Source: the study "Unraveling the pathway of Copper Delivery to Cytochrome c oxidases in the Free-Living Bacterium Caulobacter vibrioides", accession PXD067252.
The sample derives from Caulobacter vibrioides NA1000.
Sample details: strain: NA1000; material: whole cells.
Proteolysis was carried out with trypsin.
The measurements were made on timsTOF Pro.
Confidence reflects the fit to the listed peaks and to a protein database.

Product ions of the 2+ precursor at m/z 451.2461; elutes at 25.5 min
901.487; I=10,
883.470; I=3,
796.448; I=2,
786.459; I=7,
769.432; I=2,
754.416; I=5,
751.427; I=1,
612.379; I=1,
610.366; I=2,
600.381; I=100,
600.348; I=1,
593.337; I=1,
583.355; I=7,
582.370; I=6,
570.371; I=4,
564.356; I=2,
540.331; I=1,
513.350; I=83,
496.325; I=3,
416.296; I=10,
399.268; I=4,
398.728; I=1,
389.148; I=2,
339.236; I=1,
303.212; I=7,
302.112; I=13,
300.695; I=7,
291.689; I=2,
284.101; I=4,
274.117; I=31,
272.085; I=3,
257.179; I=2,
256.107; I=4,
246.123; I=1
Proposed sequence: DWSPLKR - confident, 99%
Theoretical neutral mass: 900.4818 Da
Precursor mass error: -4.5 ppm
Explained intensity: 90%
Bond coverage: 5 of 6
From protein: Metal-dependent hydrolase (CCNA_01406, A0A0H3C6G1)
Precursor neutral mass: 900.478 Da
Marked peaks:
* 257.18 = y4^2+
* 274.12 = a2
* 284.10 = b2-H2O
* 291.69 = y5-H2O^2+
* 300.70 = y5^2+
* 302.11 = b2
* 303.21 = y2
* 339.24 = internal PLK
* 389.15 = b3
* 399.27 = y3-NH3
* 416.30 = y3
* 496.33 = y4-NH3
* 513.35 = y4
* 582.37 = y5-H2O
* 583.36 = y5-NH3
* 600.38 = y5
* 769.43 = y6-NH3
* 786.46 = y6
* 901.49 = p